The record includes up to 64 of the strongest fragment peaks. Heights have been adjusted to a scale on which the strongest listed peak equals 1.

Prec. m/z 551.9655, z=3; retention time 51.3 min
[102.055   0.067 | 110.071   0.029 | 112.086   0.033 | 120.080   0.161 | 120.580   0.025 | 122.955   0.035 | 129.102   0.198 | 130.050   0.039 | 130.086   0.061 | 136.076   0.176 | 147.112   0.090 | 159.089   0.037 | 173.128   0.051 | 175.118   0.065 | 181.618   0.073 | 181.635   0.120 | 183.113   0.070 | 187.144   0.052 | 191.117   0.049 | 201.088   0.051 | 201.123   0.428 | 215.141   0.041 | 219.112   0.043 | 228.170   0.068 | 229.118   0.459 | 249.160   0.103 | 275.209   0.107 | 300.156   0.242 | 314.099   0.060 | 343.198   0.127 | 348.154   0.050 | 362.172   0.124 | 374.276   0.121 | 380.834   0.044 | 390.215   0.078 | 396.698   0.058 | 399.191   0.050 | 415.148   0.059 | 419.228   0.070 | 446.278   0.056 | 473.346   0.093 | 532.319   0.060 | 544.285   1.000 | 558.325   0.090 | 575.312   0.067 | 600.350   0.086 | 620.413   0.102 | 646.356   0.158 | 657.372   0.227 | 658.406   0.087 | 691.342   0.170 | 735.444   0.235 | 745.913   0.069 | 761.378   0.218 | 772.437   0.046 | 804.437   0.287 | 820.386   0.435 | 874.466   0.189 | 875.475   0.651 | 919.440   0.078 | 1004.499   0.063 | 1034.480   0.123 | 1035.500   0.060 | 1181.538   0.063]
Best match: YIREEEVDFVVKK
Reliability: firm, 99%
PTMs: none
Elemental formula: C76H120N18O23
Error: -1.6 ppm
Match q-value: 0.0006
Fragment annotation: 102.055 Imm-E, 112.086 Imm-R-NH3, 120.080 Imm-F, 129.102 y1-H2O, 130.086 y1-NH3, 136.076 Imm-Y, 147.112 y1, 249.160 a2, 275.209 y2, 362.172 VDF internal, 374.276 y3, 473.346 y4, 544.285 b4-H2O, 620.413 y5, 691.342 b5, 735.444 y6, 745.913 y12++, 820.386 b6, 919.440 b7, 1034.480 b8, 1181.538 b9

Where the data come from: Biological source: Arabidopsis thaliana. Sample details: genotype: DCS2 overexpression (YFP tag); treatment: immunoprecipitation bait DCS2 (YFP tag). The protein sample was treated with trypsin for digestion. MS instrument: Orbitrap Fusion | fragmentation: HCD.